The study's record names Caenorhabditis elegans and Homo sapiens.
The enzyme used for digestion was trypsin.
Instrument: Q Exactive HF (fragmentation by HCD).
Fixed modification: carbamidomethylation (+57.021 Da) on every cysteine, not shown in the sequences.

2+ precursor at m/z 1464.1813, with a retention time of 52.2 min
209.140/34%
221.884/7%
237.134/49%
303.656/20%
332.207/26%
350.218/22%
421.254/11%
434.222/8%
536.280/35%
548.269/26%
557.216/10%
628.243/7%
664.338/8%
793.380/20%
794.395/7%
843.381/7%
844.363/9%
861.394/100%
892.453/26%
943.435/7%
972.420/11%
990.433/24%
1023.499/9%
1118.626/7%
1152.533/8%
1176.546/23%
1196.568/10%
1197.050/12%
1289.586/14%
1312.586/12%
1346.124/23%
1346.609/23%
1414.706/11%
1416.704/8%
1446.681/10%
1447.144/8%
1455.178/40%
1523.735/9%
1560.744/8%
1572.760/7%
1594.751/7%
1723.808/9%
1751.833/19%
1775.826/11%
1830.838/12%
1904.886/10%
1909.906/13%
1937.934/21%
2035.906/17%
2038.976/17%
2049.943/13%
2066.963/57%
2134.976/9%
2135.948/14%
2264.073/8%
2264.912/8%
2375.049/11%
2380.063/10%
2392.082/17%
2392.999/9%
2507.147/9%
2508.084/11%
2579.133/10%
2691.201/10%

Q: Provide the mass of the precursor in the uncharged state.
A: Mass (neutral) 2926.348 Da, computed as (m/z − 1.00728) × 2.

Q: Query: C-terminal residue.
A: K, that is, lysine.

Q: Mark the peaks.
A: [(861.394, "y8"), (2066.963, "b18"), (237.134, "b2"), (1455.178, "p-18^2"), (536.280, "b5"), (209.140, "a2"), (548.269, "y5"), (332.207, "b3-18"), (892.453, "b8"), (990.433, "y9"), (1346.124, "y24^2"), (1176.546, "y11"), (350.218, "b3"), (1937.934, "b17"), (793.380, "b7"), (1751.833, "b15"), (2035.906, "y18"), (2392.082, "y21"), (2038.976, "a18"), (1289.586, "y23^2"), (2049.943, "b18-17"), (972.420, "y9-18"), (421.254, "b4"), (1775.826, "y16"), (2375.049, "y21-17"), (1196.568, "y21^2"), (2691.201, "y24"), (2380.063, "b21"), (1904.886, "y17"), (557.216, "internal PSENE"), (1523.735, "b13"), (844.363, "y8-17"), (2134.976, "y19"), (1023.499, "b9"), (2507.147, "y22"), (2264.073, "y20"), (1560.744, "y14"), (1152.533, "b10"), (434.222, "y4"), (664.338, "b6"), (843.381, "y8-18")]

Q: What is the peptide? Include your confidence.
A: HVIADQEVMETNRVESVEPSENEASK - 99%

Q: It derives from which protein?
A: Pinin (PNN, Q9H307, Homo sapiens), residues 398 to 423.

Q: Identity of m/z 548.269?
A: The ion y5 accounts for m/z 548.269: the last 5 residues (NEASK), charge 1+.

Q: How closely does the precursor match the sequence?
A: Theoretical m/z 1464.1880; mass error -4.6 ppm.

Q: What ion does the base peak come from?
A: The annotation at m/z 861.394 is y8, which stands for the last 8 residues (PSENEASK), charge 1+.